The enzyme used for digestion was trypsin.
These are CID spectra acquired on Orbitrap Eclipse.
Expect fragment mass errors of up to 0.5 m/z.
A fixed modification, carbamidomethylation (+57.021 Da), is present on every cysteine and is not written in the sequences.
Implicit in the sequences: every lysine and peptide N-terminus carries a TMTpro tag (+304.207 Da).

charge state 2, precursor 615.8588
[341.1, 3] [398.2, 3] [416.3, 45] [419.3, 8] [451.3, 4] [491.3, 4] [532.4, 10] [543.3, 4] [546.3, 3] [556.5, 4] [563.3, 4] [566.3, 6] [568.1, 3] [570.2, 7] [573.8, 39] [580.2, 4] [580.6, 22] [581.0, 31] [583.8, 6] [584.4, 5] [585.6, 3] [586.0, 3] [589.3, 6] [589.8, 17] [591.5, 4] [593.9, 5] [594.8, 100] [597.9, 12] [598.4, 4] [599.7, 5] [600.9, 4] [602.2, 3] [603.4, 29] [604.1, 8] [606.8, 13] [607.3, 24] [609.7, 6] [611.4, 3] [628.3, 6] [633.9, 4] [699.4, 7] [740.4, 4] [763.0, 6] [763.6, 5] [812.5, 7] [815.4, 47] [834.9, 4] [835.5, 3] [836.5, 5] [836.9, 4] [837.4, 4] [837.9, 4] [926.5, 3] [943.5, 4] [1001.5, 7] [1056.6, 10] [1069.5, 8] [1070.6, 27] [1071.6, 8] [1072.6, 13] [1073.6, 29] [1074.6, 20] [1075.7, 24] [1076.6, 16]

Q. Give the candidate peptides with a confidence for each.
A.
* NIAPDQLR [high, 99%]

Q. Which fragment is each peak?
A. 416.3 y3, 419.3 b1, 532.4 b2, 603.4 b3, 606.8 prec-18^2+, 611.4 y5-17, 628.3 y5, 699.4 y6, 812.5 y7, 815.4 b5, 926.5 b6-17, 943.5 b6, 1056.6 b7